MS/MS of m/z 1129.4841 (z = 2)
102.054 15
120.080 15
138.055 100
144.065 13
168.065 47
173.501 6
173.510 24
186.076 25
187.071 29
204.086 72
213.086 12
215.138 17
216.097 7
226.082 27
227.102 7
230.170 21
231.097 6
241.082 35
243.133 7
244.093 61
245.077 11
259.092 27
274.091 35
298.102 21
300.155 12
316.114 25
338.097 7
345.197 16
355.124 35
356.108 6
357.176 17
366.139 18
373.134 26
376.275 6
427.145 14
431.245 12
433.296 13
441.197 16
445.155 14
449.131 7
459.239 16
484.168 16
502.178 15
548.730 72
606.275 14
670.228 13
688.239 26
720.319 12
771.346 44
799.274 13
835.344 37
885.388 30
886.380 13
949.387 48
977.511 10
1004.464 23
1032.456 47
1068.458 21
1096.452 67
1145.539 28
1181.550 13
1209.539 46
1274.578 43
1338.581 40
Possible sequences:
- [TMT6plex]-DNM[Oxidation]NDNFLEGEEENELT (confidence 99%)
Modifications: a TMT 6/10/11-plex tag on the N-terminus and oxidation on M3
Chemical formula: C89[13C]4H141N22[15N]O40S
Monoisotopic mass: 2256.9531 Da
Matched intensity: 48%
Bonds covered: 9 of 16
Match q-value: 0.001
Protein's organism: Homo sapiens
Observed mass: 2256.954 Da
Identified fragments:
102.05,y1-H2O
120.08,Imm-F
215.14,y2-H2O
230.17,cleaved tag
298.10,internal-EGE-H2O
300.16,internal-LEG
316.11,internal-EGE
345.20,b1
355.12,internal-EEN-H2O
357.18,internal-NEL
373.13,internal-EEN
431.25,a2
445.16,internal-EGEE
459.24,b2
502.18,internal-EEEN
606.28,b3
720.32,b4
771.35,b5-CH4SO
835.34,b5
885.39,b6-CH4SO
949.39,b6
1032.46,b7-CH4SO
1068.46,a7
1096.45,b7
1145.54,b8-CH4SO
1181.55,a8
1209.54,b8
1274.58,b9-CH4SO
1338.58,b9

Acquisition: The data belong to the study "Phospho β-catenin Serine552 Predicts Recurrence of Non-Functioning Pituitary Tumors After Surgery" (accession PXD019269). The sample derives from Homo sapiens. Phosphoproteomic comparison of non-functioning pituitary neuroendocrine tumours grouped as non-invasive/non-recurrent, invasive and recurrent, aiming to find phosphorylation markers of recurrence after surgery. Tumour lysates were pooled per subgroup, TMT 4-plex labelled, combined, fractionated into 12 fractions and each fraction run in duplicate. Recorded for this sample: material: pituitary tumour tissue; clinical group: non-functioning pituitary tumour; extract: TiO2 phosphopeptide enrichment; tmt channels: non-invasive/non-recurrent (126), invasive (127, 129), recurrent (130); fraction: bRPLC fraction 11. Protease: trypsin. The measurements used LTQ Orbitrap as the mass spectrometer and HCD for fragmentation.